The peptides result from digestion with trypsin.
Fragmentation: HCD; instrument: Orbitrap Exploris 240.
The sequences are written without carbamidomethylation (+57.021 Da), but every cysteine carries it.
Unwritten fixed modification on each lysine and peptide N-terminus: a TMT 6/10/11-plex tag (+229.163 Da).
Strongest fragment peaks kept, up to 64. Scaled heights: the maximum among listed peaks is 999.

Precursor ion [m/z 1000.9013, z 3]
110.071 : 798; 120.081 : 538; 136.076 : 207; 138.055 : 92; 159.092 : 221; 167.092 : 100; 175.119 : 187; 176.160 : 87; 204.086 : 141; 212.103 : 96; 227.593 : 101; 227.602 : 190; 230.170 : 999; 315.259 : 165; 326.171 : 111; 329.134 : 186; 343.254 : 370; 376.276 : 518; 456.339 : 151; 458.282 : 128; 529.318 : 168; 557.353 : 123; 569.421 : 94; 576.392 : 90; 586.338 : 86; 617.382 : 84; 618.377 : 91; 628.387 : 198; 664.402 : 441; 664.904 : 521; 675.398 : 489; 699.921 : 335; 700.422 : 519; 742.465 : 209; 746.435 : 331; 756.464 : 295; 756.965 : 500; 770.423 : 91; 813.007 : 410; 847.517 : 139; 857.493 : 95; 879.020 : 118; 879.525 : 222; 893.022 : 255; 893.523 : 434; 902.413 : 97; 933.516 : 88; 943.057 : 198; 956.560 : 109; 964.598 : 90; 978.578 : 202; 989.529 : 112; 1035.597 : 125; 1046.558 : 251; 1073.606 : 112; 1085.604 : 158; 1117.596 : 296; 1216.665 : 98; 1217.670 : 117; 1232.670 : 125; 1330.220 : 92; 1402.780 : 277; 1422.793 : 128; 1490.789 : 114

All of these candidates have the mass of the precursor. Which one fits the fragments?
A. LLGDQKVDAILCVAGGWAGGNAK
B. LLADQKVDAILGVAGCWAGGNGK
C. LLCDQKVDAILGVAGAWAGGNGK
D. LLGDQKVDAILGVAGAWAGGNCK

A; LLGDQKVDAILCVAGGWAGGNAK. Matched fragment ions of the b and y series: 17 for A, 3 for B, 8 for C and 9 for D.

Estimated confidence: very high
Assignments:
tag ion 230.170
b8²⁺+i 664.904
int DQKV 700.422
y1 376.276
b10²⁺+i 756.965
y5 675.398
b8²⁺ 664.402
b12²⁺+i 893.523
b11²⁺ 813.007
b1 343.254
b9²⁺ 699.921
y6 746.435
y10 1117.596
b10²⁺ 756.464
b12²⁺ 893.022
y9 1046.558
imm. W 159.092
b4 628.387
a1 315.259
b2 456.339
b6²⁺ 557.353
y11+i 1217.670
y8 989.529
y11 1216.665
y4 618.377